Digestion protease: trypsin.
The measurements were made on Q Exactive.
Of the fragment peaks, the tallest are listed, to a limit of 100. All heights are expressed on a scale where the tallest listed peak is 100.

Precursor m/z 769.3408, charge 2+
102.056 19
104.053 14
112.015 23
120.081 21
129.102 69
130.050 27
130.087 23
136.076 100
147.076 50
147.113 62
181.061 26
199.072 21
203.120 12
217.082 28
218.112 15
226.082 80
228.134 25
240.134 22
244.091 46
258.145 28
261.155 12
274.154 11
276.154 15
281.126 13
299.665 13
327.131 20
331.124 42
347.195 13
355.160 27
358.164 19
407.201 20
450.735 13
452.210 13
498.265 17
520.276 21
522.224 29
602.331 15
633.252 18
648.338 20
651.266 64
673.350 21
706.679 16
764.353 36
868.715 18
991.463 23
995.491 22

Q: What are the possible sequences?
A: ENTSDNLIEDMEK 0.99

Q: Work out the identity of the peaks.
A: 147.113 y1 | 276.154 y2 | 407.201 y3 | 522.224 y4 | 651.266 y5 | 764.353 y6 | 991.463 y8 | 244.091 b2 | 129.102 y1-18 | 130.087 y1-17 | 258.145 y2-18 | 633.252 y5-18 | 226.082 b2-18 | 327.131 b3-18 | 102.056 a1 | 104.053 M immonium

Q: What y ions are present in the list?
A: y1, y2, y3, y4, y5, y6 and y8.

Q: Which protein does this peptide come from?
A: Proline iminopeptidase (pip, S6A3M7, Treponema pedis), residues 82 to 94.

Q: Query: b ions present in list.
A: b2.

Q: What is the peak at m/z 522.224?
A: At m/z 522.224: y4, corresponding to the last 4 residues (DMEK), charge 1+.